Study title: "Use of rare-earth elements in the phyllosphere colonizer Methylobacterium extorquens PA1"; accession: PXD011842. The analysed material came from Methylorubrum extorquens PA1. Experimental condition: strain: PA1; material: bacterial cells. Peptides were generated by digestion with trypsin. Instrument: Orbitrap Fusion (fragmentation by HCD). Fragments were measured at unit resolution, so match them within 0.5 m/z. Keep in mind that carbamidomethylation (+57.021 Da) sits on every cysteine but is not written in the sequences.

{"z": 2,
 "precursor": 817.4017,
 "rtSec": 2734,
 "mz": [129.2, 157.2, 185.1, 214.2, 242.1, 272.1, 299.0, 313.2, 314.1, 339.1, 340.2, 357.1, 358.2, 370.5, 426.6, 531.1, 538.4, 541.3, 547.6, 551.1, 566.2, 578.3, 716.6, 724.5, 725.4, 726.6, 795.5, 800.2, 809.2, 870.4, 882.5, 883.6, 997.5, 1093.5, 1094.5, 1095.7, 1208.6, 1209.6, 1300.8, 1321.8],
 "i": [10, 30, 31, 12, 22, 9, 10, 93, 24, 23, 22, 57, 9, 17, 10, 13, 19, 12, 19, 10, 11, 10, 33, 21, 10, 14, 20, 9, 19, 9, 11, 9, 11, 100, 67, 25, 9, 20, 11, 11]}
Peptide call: AIQLDPNSASAYNNR [confident]
Modified residues: none
Calculated mass: 1632.7856 Da
Explained intensity: 57%
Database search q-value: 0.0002
Matched peaks: 1093.5 y10+ | 313.2 b3+ | 1094.5 y10+ 13C | 716.6 y13-H2O++ | 185.1 b2+ | 157.2 a2+ or y1-H2O+ | 724.5 y6+ or a7+ | 795.5 y7+ | 547.6 y10++ | 538.4 y10-H2O++ | 541.3 b5+ | 882.5 y8+ | 997.5 b10+ | 1321.8 y12+ | 566.2 y4+ | 272.1 y2-NH3+ | 1208.6 y11+